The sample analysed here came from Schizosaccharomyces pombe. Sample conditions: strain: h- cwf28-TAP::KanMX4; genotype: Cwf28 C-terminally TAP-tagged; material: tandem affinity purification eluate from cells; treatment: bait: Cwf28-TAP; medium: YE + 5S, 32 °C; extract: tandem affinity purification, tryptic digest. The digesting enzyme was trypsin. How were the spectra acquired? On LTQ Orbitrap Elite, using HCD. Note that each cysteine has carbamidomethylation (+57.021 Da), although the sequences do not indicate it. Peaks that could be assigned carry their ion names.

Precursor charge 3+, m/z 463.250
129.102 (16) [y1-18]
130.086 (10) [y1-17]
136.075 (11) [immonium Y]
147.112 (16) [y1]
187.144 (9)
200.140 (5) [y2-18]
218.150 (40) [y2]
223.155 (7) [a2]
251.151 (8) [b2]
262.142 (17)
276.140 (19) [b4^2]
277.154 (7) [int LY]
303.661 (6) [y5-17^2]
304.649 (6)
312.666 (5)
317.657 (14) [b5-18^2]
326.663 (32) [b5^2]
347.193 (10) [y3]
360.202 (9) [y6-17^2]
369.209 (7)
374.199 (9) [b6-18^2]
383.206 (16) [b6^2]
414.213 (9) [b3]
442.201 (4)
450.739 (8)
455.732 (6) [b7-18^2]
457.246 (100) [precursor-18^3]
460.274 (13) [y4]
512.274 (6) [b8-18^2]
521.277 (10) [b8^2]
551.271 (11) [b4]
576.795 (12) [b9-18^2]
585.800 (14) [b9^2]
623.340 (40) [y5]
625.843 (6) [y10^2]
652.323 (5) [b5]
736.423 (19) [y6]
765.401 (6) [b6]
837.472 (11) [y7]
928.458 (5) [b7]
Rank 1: HLYHTLYLEAK 0.99
Modifications: none | Elemental formula: C66H98N16O17 | Theoretical neutral mass: 1386.7296 Da | Matched intensity: 90% | Backbone bonds with an ion: 10 of 10 | Order not fixed by the main ion series: none